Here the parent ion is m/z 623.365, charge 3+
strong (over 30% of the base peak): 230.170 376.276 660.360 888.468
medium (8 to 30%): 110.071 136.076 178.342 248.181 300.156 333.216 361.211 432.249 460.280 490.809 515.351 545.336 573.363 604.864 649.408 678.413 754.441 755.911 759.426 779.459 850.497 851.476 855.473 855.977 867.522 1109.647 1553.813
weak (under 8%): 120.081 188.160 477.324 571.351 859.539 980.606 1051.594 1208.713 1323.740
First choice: (tmt)-MALDVEIATYRK(tmt)
Match confidence: 99%
Elemental formula: C78[13C]8H144N18[15N]2O23S
Calculated mass: 1867.0643 Da
Backbone bonds with an ion: 8 of 11
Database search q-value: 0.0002
From protein: Desmin (DES, P17661)
Position in protein: 396-407
Stretches of unproven order: A8-R11
Interpreted peaks: immonium Y at 136.08; tag ion at 230.17; internal ALD at 300.16; a1 at 333.22; b1 at 361.21; y1 at 376.28; b2 at 432.25; y6^2 at 490.81; y2-NH3 at 515.35; b3 at 545.34; y8^2 at 604.86; b4 at 660.36; y3-NH3 at 678.41; y11^2 at 754.44; b5 at 759.43; y4-NH3 at 779.46; y5-NH3 at 850.50; y5 at 867.52; b6 at 888.47; y6 at 980.61; y7 at 1109.65; y8 at 1208.71; y9 at 1323.74

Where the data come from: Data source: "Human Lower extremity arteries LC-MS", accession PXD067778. The sample derives from Homo sapiens. Experimental condition: material: lower extremity artery. Proteolytic enzyme: trypsin. Precursors were fragmented using HCD; instrument: TripleTOF 5600.